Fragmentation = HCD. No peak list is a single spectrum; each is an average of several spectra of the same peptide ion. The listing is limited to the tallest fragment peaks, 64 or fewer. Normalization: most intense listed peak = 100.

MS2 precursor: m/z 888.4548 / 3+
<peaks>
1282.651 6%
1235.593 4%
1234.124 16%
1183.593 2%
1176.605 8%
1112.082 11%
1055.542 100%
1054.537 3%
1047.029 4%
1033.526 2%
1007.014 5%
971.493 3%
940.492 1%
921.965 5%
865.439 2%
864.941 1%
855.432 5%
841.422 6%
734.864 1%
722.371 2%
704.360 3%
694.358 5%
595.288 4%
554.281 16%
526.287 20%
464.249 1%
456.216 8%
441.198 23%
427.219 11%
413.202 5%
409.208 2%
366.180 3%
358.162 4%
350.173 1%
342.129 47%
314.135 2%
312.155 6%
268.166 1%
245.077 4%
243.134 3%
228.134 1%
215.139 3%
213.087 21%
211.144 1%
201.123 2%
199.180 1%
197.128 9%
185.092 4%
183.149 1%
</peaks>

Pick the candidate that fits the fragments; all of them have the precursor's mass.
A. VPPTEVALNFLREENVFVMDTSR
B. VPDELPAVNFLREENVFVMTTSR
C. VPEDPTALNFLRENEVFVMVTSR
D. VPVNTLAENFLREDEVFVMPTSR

Selected: B, VPDELPAVNFLREENVFVMTTSR. Matched fragment ions of the b and y series: 5 for A, 21 for B, 5 for C and 3 for D.

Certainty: near certain
Fragment assignments: 1055.542 y18²⁺; 342.129 int(PDE); 441.198 b4; 213.087 int(PD); 526.287 a5; 554.281 b5; 1234.124 y21²⁺; 1112.082 y19²⁺; 197.128 b2; 1176.605 y20²⁺; 841.422 y7; 312.155 b3; 1282.651 y22²⁺; 1007.014 y17²⁺; 855.432 y22³⁺; 694.358 y6; 921.965 y15²⁺; 413.202 a4; 358.162 int(DEL); 185.092 int(PD-CO); 1047.029 y18-NH3²⁺; 245.077 int(DE); 595.288 y5; 971.493 y16²⁺; 704.360 b7-H2O; 215.139 int(EL-CO); 1054.537 y9; 243.134 int(EL); 722.371 b7; 865.439 y14²⁺+i; 211.144 int(LP); 864.941 y14²⁺; 268.166 int(PAV); 940.492 y8; 464.249 y4; 183.149 int(LP-CO); 734.864 y12²⁺